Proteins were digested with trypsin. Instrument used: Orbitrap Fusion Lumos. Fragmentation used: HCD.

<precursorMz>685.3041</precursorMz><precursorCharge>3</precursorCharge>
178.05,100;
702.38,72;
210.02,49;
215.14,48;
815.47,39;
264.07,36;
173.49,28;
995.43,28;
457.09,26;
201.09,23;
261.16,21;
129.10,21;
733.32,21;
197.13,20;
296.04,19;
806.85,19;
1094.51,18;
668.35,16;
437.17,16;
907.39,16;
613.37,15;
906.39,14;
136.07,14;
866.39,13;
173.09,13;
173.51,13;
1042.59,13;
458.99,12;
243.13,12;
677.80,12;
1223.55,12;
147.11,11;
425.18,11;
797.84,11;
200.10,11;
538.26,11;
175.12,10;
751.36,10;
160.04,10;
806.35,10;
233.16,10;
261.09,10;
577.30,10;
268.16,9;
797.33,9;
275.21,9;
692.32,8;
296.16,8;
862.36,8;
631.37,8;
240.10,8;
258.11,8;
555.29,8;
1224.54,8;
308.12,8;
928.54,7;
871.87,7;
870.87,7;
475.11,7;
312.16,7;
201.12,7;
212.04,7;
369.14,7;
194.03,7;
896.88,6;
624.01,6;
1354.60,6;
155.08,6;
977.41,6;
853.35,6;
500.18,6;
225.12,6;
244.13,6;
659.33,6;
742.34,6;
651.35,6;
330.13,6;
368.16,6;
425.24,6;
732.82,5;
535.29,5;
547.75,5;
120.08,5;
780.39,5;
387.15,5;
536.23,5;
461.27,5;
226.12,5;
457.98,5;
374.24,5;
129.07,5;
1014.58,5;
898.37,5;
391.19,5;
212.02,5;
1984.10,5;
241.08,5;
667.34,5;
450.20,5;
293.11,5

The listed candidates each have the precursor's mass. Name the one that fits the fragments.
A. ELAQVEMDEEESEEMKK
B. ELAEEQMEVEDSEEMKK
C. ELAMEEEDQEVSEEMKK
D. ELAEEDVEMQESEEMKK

ELAEEQMEVEDSEEMKK, labeled B. Matched fragment ions of the b and y series: 8 for A, 15 for B, 7 for C and 8 for D.

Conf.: almost certain, 99%
Annotation: 129.10 [y1-H2O] | 147.11 [y1] | 215.14 [a2] | 225.12 [b2-H2O] | 243.13 [b2] | 275.21 [y2] | 296.16 [b3-H2O] | 369.14 [internal EEQ-H2O] | 387.15 [internal EEQ] | 425.18 [y7-NH3^2+] | 535.29 [y4] | 547.75 [y9^2+] | 677.80 [y11^2+] | 732.82 [y12-H2O^2+] | 733.32 [y12-NH3^2+] | 751.36 [y6] | 797.33 [y13-H2O^2+] | 797.84 [y13-NH3^2+] | 806.35 [y13^2+] | 806.85 [y13^2+ isotope] | 862.36 [y14-NH3^2+] | 866.39 [y7] | 870.87 [y14^2+] | 906.39 [y15^2+] | 977.41 [y8-H2O] | 995.43 [y8] | 1094.51 [y9] | 1223.55 [y10] | 1354.60 [y11]